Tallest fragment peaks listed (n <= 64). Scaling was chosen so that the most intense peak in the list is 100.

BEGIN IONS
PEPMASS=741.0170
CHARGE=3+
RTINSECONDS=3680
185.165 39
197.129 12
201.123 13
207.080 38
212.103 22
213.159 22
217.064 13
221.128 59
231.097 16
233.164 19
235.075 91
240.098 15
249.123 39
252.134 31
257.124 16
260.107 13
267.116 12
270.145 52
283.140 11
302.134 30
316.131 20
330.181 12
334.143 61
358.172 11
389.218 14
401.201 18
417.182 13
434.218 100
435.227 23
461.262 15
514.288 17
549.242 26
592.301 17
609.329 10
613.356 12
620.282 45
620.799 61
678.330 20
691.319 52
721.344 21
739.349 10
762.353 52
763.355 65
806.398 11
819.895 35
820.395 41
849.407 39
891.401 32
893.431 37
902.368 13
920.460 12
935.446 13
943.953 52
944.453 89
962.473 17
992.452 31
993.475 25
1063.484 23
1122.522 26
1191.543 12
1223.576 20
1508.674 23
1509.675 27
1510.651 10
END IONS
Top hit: QTQQQLTAMQATEAAADAGMR (secure)
PTMs: none; Calculated mass: 2220.0263 Da; Cleavages seen: 10 of 20; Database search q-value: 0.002; Protein's organism: Leishmania mexicana; Specificity: one end was not made by the enzyme
Fragment assignments:
| m/z | ion |
|---|---|
| 434.218 | y4 |
| 549.242 | y5 |
| 620.282 | y6 |
| 691.319 | y7 |
| 762.353 | y8 |
| 891.401 | y9 |
| 992.452 | y10 |
| 1063.484 | y11 |
| 1191.543 | y12 |
| 358.172 | b3 |
| 302.134 | y6-NH3++ |
| 212.103 | b2-H2O |
| 330.181 | a3 |
| 260.107 | internal-AGM |

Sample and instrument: Sample organism: Leishmania mexicana MHOM/GT/2001/U1103. Experimental condition: strain: MHOM/GT/2001/U1103 Cas9 T7; material: flagellar skeletons (axonemes) of promastigotes; genotype: parental (Cas9 T7); extract: detergent- and salt-insoluble flagellar skeleton fraction. Digest: trypsin. Fragmentation: HCD; instrument: Q Exactive.